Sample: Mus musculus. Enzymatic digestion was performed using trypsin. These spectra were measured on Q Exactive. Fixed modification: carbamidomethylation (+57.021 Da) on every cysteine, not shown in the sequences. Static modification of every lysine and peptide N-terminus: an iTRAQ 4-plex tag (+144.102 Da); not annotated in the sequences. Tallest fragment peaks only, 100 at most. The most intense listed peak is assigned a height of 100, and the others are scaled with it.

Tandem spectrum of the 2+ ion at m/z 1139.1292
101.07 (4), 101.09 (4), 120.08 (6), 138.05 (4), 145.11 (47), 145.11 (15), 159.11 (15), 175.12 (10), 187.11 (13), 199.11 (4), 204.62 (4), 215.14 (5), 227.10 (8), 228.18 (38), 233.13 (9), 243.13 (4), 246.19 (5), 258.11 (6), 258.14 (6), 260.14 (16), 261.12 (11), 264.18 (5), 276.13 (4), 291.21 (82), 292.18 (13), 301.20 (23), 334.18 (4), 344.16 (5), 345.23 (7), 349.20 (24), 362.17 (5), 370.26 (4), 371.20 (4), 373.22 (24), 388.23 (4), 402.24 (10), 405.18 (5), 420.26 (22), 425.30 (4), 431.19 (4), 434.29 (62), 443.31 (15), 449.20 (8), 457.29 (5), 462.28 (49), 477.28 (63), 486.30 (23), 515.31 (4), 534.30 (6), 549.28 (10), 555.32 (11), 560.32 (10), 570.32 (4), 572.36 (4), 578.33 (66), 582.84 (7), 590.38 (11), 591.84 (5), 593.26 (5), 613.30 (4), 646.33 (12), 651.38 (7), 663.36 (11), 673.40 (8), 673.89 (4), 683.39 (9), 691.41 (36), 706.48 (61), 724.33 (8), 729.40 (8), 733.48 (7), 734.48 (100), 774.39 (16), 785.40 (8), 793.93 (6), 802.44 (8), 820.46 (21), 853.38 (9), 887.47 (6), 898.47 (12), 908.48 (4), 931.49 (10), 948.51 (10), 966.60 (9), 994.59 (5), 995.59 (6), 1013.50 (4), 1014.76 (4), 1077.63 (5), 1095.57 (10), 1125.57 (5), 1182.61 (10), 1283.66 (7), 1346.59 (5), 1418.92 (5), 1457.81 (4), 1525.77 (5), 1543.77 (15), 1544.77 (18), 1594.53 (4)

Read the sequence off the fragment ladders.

Taking the precursor at m/z 1139.1292 with its charge of 2+, we get a neutral mass of 2276.244 Da.

From the C-terminus, the y series, with water plus one proton (19.018) as its origin:
y1 291.21: +272.19 = K(+144.10)
y2 420.26: +129.05 = E
y3 477.28: +57.02 = G
y4 578.33: +101.05 = T
y5 691.41: +113.08 = L/I
y6 820.46: +129.05 = E
y7 948.51: +128.05 = Q
y8 1095.57: +147.06 = F
y9 1182.61: +87.04 = S
y10 1283.66: +101.05 = T
y12 1543.77: +260.11 = a mass that would fit L/I + M(+15.99), or P + Y
Last y ion to whole peptide (MH+): 733.48 = unidentified residues

b series | from N-terminus | start H+ (1.007):
b1 292.18: +291.17 = F with the terminal +144.10
b2 349.20: +57.02 = G
b3 462.28: +113.08 = L/I
b4 734.48: +272.20 = K(+144.10)
b6 994.59: +260.11 = a mass that would fit L/I + M(+15.99), or P + Y
b? 1457.81: +463.22 = unidentified residues

The steps fix FGLK<260.11>TSFQELTGEK, where a mass stands for residues that they leave open. Mass does not tell L from I, so L stands for either.

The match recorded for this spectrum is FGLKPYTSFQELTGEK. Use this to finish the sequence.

PY accounts for the 260.11 gap (calc. 260.116).
Its calculated mass is 2276.242 Da, and the precursor gives 2276.244.

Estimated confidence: firm
Peak assignments: 101.07 is Q immonium, 120.08 is F immonium, 145.11 is cleaved tag, 215.14 is internal LT, 233.13 is internal PY-28, 243.13 is internal EL, 258.11 is internal QE, 261.12 is internal PY, 264.18 is a1, 276.13 is internal FQ, 291.21 is y1, 292.18 is b1, 344.16 is internal PYT-18, 349.20 is b2, 362.17 is internal PYT, 370.26 is internal KP, 402.24 is y2-18, 405.18 is internal FQE, 420.26 is y2, 434.29 is a3, 443.31 is internal GLK, 449.20 is internal PYTS, 462.28 is b3, 477.28 is y3, 560.32 is y4-18, 578.33 is y4, 582.84 is b8-18(2+), 591.84 is b8(2+), 673.40 is y5-18, 691.41 is y5, 706.48 is a4, 724.33 is internal PYTSFQ, 729.40 is b10(2+), 734.48 is b4, 793.93 is b11(2+), 802.44 is y6-18, 820.46 is y6, 931.49 is y7-17, 948.51 is y7, 966.60 is a6, 994.59 is b6, 995.59 is b6 13C, 1077.63 is b7-18, 1095.57 is y8, 1182.61 is y9, 1283.66 is y10, 1457.81 is b10, 1525.77 is y12-18, 1543.77 is y12, 1544.77 is y12 13C